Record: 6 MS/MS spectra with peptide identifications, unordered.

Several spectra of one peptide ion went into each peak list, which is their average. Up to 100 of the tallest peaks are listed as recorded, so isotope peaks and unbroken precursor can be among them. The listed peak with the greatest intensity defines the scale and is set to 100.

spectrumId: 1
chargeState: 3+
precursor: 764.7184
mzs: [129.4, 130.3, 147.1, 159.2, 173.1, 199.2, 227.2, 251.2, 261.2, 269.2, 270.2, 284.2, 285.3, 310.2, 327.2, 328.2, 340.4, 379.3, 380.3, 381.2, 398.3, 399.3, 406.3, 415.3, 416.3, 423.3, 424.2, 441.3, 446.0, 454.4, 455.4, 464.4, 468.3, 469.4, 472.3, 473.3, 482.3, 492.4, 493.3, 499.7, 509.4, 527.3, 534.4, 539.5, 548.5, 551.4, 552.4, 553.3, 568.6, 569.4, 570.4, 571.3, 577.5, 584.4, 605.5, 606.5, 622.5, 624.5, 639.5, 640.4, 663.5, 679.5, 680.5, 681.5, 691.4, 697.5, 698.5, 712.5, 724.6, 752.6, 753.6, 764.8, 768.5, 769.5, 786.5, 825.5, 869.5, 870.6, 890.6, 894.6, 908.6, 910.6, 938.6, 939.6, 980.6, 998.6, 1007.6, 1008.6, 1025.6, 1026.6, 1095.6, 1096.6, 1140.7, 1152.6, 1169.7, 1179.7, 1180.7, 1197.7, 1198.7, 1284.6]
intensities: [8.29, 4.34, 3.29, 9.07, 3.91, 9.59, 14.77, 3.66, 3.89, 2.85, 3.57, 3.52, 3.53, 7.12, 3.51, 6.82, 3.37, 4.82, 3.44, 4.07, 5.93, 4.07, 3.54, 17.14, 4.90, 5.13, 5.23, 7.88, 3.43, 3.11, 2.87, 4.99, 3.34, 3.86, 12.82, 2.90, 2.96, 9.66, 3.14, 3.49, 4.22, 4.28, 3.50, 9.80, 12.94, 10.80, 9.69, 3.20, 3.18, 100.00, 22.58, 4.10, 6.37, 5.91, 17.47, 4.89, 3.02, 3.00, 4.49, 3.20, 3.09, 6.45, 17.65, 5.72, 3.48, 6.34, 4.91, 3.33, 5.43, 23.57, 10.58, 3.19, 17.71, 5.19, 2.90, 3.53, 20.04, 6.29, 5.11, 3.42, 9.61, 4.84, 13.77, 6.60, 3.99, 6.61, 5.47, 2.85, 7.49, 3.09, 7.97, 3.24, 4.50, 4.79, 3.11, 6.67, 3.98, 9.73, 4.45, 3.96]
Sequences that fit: {"LLQHLFWSN(deam)GPETAQPGPGNK": "firm"}
Interpreted peaks:
147.1  y1
159.2  immonium W
199.2  a2
227.2  b2
261.2  y2
398.3  y4-17
415.3  y4
416.3  y4+i
472.3  y5
473.3  y5+i
492.4  b4
493.3  b4+i
539.5  y11-18(2+)
548.5  y11(2+)
551.4  y6-18
569.4  y6
570.4  y6+i
605.5  b5
606.5  b5+i
679.5  y7-18
680.5  y7-17
681.5  y7-17+i
697.5  y7
712.5  b12(2+)
752.6  b6
753.6  b6+i
768.5  y8
769.5  y8+i
869.5  y9
870.6  y9+i
938.6  b7
998.6  y10
1025.6  b8
1026.6  b8+i
1095.6  y11
1096.6  y11+i
1140.7  b9
1152.6  y12
1179.7  b10-18
1197.7  b10
1198.7  b10+i

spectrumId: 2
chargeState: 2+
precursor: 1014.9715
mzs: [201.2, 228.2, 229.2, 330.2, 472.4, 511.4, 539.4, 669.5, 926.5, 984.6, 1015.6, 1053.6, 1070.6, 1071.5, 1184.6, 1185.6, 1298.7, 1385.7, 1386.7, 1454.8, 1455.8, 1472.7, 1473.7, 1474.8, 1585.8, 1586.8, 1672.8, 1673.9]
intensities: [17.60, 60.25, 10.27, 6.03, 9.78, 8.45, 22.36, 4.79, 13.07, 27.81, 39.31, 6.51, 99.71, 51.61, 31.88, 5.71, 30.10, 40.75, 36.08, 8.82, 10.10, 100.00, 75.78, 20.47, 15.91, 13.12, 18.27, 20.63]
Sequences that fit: {"NIESISSDISGFTGDETTR": "good"}
Interpreted peaks:
228.2  b2
539.4  b5-18
926.5  y8
1053.6  y10-17
1070.6  y10
1071.5  y10+i
1298.7  y12
1385.7  y13
1386.7  y13+i
1454.8  y14-18
1455.8  y14-17
1472.7  y14
1473.7  y14+i
1585.8  y15
1586.8  y15+i
1672.8  y16
1673.9  y16+i

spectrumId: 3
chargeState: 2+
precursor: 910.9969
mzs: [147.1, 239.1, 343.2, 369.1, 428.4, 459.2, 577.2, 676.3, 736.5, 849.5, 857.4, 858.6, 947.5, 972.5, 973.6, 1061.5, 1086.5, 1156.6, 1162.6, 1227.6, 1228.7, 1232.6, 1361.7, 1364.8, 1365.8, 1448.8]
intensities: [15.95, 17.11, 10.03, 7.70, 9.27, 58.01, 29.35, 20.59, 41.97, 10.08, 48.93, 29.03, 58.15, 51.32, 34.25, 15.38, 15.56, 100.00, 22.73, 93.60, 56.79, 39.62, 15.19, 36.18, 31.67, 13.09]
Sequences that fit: {"LELTHAALDALVDAAAAR": "good"}
Interpreted peaks:
459.2  y5
577.2  b5-17
736.5  b7
849.5  b8
857.4  y9
858.6  y9+i
972.5  y10
973.6  y10+i
1156.6  y12
1227.6  y13
1228.7  y13+i
1364.8  y14
1365.8  y14+i
1448.8  y15-17

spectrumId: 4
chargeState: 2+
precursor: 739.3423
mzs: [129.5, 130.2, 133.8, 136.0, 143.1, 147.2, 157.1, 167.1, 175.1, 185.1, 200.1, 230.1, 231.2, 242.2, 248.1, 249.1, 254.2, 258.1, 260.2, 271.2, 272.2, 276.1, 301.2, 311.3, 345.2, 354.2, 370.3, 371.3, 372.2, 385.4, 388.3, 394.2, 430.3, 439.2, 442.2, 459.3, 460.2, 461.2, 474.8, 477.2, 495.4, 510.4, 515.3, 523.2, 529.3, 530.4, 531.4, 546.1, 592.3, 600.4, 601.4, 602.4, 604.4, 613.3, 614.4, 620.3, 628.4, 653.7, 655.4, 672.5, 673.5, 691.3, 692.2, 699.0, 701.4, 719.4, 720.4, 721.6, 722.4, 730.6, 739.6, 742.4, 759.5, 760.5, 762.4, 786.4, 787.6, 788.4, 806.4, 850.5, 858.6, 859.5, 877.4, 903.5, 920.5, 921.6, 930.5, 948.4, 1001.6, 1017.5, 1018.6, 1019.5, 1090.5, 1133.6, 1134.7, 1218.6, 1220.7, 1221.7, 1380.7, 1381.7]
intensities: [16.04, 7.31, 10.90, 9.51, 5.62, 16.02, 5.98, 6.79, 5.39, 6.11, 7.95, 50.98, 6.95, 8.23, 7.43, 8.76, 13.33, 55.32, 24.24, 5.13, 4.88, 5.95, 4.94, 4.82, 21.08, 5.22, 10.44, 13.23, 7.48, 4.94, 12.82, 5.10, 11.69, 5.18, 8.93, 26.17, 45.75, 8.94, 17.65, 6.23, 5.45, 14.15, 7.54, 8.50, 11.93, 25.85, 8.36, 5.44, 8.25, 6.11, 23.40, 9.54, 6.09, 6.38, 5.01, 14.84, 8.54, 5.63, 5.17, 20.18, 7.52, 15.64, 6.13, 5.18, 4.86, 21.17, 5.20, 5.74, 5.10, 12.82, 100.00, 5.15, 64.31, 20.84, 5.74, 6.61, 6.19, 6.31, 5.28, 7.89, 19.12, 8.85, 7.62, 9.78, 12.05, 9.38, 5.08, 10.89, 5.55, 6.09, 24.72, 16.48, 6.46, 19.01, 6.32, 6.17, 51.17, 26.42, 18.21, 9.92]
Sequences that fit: {"PC(cam)SDC(cam)VSAAAAQLK": "firm"}
Interpreted peaks:
147.2  y1
230.1  a2
242.2  y2-18
258.1  b2
260.2  y2
345.2  b3
370.3  y3-18
371.3  y3-17 or y8-18(2+)
388.3  y3
442.2  b4-18
459.3  y4
460.2  b4
461.2  b4+i
530.4  y5
531.4  y5+i
592.3  a5
601.4  y6
602.4  y6+i
620.3  b5
655.4  y7-17
672.5  y7
673.5  y7+i
691.3  a6
701.4  b6-18
719.4  b6
720.4  b6+i
730.6  precursor-18(2+)
742.4  y8-17
759.5  y8
760.5  y8+i
806.4  b7
858.6  y9
859.5  y9+i
877.4  b8
930.5  b9-18
948.4  b9
1018.6  y10
1019.5  y10+i
1090.5  b11
1133.6  y11
1134.7  y11+i
1218.6  b12
1220.7  y12
1221.7  y12+i
1380.7  y13
1381.7  y13+i

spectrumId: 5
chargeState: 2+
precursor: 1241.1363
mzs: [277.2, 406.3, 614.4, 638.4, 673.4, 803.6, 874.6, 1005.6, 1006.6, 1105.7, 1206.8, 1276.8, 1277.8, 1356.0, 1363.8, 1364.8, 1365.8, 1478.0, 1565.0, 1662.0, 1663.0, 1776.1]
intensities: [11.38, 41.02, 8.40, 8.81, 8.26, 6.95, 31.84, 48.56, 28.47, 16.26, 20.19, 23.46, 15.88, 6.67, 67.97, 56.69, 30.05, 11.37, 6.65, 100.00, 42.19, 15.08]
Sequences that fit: {"LEYITSNPSISATVMLGSNQISR": "good"}
Interpreted peaks:
406.3  b3
673.4  y13-18(2+)
803.6  b7-18
874.6  y8
1005.6  y9 or b9
1276.8  y12
1277.8  y12+i
1363.8  y13
1364.8  y13+i

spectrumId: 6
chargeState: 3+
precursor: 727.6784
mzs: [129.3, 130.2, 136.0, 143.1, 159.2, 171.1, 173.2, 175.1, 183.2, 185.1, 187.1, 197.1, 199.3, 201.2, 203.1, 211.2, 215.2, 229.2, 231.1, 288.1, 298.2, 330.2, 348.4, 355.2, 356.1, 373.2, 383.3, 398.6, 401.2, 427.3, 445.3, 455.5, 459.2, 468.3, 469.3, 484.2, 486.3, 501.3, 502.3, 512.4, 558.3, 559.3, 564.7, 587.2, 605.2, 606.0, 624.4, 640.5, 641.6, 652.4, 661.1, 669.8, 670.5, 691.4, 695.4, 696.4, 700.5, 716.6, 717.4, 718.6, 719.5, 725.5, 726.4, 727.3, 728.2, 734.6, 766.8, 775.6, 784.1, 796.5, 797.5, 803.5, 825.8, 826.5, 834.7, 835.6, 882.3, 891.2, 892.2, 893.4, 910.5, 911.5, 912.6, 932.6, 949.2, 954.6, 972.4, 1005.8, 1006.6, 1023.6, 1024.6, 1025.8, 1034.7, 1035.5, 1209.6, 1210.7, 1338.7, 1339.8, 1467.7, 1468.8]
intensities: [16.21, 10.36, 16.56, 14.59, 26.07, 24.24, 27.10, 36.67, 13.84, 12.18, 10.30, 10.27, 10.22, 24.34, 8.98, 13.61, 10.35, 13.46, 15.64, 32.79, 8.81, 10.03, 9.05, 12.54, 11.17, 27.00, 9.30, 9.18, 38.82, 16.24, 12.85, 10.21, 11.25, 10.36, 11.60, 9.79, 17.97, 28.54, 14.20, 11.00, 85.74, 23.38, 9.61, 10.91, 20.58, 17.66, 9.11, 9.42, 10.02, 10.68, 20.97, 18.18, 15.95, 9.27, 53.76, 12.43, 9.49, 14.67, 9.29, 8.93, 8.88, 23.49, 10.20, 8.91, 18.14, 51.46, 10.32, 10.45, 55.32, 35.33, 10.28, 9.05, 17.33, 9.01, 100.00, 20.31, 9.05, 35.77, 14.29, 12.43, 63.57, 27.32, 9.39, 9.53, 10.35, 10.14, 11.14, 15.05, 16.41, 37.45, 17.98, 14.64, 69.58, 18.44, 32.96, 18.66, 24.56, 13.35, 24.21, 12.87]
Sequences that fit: {"LGN(deam)DITVEEWLNTHGPNDR": "firm"}
Interpreted peaks:
159.2  immonium W
171.1  b2
175.1  y1
348.4  y6(2+)
373.2  a4
383.3  b4-18
401.2  b4
501.3  y4
512.4  y9(2+)
558.3  y5
559.3  y5+i
695.4  y6
734.6  y12(2+)
784.1  y13(2+)
796.5  y7
797.5  y7+i
826.5  b8-17
834.7  y14(2+)
891.2  y15(2+)
910.5  y8
911.5  y8+i
1023.6  y9
1024.6  y9+i
1034.7  y18(2+)
1209.6  y10
1210.7  y10+i
1338.7  y11
1339.8  y11+i
1467.7  y12
1468.8  y12+i

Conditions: The sample originates from Zea mays. Frag. method: HCD. Fragments were measured at unit resolution, so match them within 0.5 m/z.